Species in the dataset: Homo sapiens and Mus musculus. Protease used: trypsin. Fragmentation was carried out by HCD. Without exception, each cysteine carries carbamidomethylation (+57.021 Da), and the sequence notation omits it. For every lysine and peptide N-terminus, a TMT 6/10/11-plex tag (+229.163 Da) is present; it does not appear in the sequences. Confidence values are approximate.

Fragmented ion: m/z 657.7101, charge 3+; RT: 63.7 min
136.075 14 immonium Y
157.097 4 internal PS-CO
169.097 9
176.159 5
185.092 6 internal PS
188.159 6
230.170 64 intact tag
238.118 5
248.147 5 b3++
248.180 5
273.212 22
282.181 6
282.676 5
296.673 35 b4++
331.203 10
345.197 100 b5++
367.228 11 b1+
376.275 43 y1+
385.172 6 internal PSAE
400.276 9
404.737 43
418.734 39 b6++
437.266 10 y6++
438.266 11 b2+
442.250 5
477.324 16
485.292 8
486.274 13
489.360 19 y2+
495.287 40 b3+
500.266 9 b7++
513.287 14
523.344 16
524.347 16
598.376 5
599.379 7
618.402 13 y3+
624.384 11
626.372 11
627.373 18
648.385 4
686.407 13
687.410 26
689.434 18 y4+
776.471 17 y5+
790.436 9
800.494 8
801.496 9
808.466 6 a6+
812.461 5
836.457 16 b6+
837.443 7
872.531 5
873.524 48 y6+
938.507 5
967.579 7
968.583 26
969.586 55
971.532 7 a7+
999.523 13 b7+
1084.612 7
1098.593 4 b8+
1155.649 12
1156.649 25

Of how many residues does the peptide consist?
Its length is 14 residues.

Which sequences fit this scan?
HAGPPFYVPSAELK
Match confidence: 0.99

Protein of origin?
Thiopurine S-methyltransferase (Tpmt, O55060, Mus musculus), residues 187 to 200.